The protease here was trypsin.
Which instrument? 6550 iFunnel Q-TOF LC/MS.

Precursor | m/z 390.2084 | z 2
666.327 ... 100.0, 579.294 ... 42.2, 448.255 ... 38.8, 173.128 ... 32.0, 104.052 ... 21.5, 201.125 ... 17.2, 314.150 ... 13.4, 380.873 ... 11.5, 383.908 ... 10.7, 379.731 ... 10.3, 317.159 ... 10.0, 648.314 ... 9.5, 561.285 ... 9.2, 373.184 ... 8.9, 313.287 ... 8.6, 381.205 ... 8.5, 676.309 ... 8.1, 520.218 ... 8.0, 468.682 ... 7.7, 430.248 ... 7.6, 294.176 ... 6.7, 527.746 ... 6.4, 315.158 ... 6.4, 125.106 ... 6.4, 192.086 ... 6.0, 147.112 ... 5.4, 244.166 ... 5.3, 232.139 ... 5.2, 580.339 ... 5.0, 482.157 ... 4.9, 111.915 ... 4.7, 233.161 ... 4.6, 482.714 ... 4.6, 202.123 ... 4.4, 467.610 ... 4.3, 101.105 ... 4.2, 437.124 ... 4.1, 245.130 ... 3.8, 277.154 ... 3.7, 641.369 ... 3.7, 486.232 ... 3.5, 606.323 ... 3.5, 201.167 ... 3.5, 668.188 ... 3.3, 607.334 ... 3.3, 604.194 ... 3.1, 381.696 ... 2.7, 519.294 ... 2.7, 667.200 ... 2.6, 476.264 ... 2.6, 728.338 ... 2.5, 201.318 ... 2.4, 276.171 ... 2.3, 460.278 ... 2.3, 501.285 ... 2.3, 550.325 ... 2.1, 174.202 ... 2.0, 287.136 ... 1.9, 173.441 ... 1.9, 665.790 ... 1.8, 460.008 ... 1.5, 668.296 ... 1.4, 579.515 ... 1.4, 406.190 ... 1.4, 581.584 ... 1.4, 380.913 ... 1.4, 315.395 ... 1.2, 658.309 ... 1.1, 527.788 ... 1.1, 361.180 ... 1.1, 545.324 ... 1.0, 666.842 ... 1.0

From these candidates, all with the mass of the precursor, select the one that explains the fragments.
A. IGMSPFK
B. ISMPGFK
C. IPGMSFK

B: ISMPGFK. Matched fragment ions of the b and y series: 4 for A, 7 for B and 4 for C.

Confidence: secure, 98%
Interpreted peaks:
104.052  immonium M
147.112  y1
173.128  a2
201.125  b2
276.171  y2-H2O
277.154  y2-NH3
294.176  y2
314.150  b3-H2O
381.205  prec-H2O++
381.696  prec-NH3++
448.255  y4
486.232  b5
579.294  y5
648.314  y6-H2O
666.327  y6